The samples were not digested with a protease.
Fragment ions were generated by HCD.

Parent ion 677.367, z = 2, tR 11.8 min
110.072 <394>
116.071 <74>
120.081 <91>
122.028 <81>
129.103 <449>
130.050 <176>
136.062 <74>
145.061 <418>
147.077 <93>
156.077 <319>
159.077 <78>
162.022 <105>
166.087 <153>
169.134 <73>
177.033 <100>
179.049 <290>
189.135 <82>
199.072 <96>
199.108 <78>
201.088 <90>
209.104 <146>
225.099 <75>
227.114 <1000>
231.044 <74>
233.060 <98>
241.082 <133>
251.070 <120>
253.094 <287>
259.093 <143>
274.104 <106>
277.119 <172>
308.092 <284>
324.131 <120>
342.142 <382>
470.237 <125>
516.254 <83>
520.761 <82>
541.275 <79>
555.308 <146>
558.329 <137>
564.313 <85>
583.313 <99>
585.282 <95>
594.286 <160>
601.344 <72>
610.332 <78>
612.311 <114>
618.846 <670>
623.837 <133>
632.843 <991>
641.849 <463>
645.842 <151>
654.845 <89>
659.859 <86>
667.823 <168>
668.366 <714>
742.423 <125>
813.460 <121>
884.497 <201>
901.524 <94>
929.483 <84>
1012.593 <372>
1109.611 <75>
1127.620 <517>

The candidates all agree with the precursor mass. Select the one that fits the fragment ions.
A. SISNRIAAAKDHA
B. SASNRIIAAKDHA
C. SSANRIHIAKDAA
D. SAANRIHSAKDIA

B

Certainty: 0.98
Assignments:
110.072 H immonium
159.077 b2
209.104 y2-18
225.099 internal DH-28
227.114 y2
253.094 internal DH
324.131 y3-18
342.142 y3
470.237 y4
516.254 b5
541.275 y5
555.308 b11-18^2
564.313 b11^2
612.311 y6
623.837 b12-18^2
632.843 b12^2
668.366 parent-18^2
742.423 b7
813.460 b8
884.497 b9
1012.593 b10
1109.611 b11-18
1127.620 b11